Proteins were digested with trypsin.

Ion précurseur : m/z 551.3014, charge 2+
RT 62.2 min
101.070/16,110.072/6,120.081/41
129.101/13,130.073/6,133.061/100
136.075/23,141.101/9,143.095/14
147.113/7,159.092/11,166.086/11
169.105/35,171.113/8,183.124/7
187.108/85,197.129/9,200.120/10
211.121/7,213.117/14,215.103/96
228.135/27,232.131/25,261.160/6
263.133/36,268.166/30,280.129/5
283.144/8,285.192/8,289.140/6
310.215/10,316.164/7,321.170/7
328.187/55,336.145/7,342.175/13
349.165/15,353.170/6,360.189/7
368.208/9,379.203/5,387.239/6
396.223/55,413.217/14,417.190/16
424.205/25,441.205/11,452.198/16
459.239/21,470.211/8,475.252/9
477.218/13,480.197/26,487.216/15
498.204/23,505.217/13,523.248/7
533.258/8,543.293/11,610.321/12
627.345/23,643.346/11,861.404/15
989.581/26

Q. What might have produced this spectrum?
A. {"DVLFPAVQVN": "99%"}

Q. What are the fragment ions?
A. 101.070 immonium Q; 120.081 immonium F; 133.061 y1; 187.108 a2; 215.103 b2; 232.131 y2; 268.166 internal PAV; 316.164 internal FPA; 328.187 b3; 342.175 y3-H2O; 360.189 y3; 396.223 internal PAVQ; 475.252 b4; 610.321 y6-NH3; 627.345 y6; 643.346 b6

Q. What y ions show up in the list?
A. y1, y2, y3 and y6.

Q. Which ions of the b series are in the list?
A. b2, b3, b4 and b6.

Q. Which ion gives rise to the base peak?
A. The peak at m/z 133.061 belongs to y1, i.e. the last residue (N), charge 1+.